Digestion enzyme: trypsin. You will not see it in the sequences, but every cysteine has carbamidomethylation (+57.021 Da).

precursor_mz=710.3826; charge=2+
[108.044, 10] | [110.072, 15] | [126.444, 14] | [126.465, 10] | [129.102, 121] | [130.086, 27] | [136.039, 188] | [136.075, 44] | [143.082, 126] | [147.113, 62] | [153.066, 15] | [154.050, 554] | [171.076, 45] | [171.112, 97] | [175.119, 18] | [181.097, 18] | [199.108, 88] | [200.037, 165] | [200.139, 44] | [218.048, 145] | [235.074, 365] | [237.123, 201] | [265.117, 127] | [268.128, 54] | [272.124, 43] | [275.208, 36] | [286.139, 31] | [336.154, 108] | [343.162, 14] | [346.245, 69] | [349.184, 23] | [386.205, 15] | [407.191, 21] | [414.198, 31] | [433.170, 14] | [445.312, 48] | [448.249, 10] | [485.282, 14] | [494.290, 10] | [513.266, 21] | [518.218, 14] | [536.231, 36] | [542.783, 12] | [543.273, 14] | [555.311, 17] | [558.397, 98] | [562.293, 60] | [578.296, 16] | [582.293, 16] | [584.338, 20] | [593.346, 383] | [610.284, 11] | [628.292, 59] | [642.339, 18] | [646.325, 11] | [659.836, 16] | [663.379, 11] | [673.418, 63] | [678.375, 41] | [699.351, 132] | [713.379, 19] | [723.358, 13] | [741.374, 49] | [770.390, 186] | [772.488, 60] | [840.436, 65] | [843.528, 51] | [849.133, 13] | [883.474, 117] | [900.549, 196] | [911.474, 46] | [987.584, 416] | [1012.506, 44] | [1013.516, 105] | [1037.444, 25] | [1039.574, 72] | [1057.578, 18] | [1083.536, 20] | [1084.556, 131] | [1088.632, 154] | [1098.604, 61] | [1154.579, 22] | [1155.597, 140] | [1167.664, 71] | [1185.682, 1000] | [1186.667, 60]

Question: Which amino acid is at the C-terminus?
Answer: Lysine (K)

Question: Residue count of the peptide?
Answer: It has 14 residues.

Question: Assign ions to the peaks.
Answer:
y1: 147.113
y2: 275.208
y3: 346.245
y4: 445.312
y5: 558.397
y6: 673.418
y7: 772.488
y8: 843.528
y9: 900.549
y10: 987.584
y10^2: 494.290
y11: 1088.632
y12: 1185.682
y12^2: 593.346
b2: 235.074
b4: 433.170
y1-H2O: 129.102
y1-NH3: 130.086
y12-H2O: 1167.664
y12-H2O^2: 584.338
b2-CH4SO: 171.076
b3-CH4SO: 268.128
p-CH4SO^2: 678.375
internal-AV: 171.112
internal-PT-H2O: 181.097
internal-PT: 199.108
internal-AK: 200.139
internal-PTS: 286.139
internal-PTSG: 343.162
internal-PTSGA: 414.198
internal-PTSGAV: 513.266

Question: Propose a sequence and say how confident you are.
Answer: SM(ox)PTSGAVDLVAKK
Assignment confidence: 99%
Apparently also in the isolation window: TYAAEIAHNVSSR/2 at m/z 709.85, with y1 175.119, b2 265.117, b3 336.154, y3 349.184, b4 407.191, y4 448.249, b5 536.231, y5 562.293, y6 699.351, y7 770.390, y8 883.474